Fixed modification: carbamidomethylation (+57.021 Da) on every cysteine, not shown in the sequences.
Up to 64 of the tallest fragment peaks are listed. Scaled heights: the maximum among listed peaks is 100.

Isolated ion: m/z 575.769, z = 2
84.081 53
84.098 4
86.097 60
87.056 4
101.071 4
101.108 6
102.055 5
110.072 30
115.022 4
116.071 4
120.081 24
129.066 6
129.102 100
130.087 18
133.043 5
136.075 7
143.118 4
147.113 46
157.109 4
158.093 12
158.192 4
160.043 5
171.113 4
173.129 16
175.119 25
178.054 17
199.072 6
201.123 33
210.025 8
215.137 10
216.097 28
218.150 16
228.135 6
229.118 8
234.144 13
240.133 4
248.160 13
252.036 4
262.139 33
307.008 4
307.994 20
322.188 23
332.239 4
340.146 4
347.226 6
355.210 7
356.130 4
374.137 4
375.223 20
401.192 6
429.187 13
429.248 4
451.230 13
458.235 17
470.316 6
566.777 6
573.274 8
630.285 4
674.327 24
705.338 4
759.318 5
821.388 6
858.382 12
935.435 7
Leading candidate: TNNFTSMHAK 99%
Theoretical neutral mass: 1149.5237 Da; Bond coverage: 7 of 9; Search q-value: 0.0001; Precursor neutral mass: 1149.523 Da
Marked peaks: 147.113 y1 +K; 218.150 y2 +A; 355.210 y3 +H; 573.274 y5 +SM; 674.327 y6 +T; 821.388 y7 +F; 935.435 y8 +N; 216.097 b2 +TN; 129.102 y1-H2O; 130.087 y1-NH3; 201.123 y2-NH3; 199.072 b2-NH3; 84.081 Imm-K-NH3; 87.056 Imm-N; 101.108 Imm-K; 110.072 Imm-H; 120.081 Imm-F

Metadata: Proteins co-extracted from frozen feces (Qiagen AllPrep, APP buffer precipitation); 1 µg run into one SDS gel band, in-gel reduction, alkylation and trypsin digestion; nanoLC-MS/MS with a 120 min gradient on a Q Exactive HF, data-dependent top-10. Sample details: organism: human gut metagenome; material: feces; clinical group: healthy; extract: protein fraction from sequential DNA/RNA/protein extraction, in-gel tryptic digest. Protease for the digest: trypsin. Mass spectrometer used: Q Exactive HF.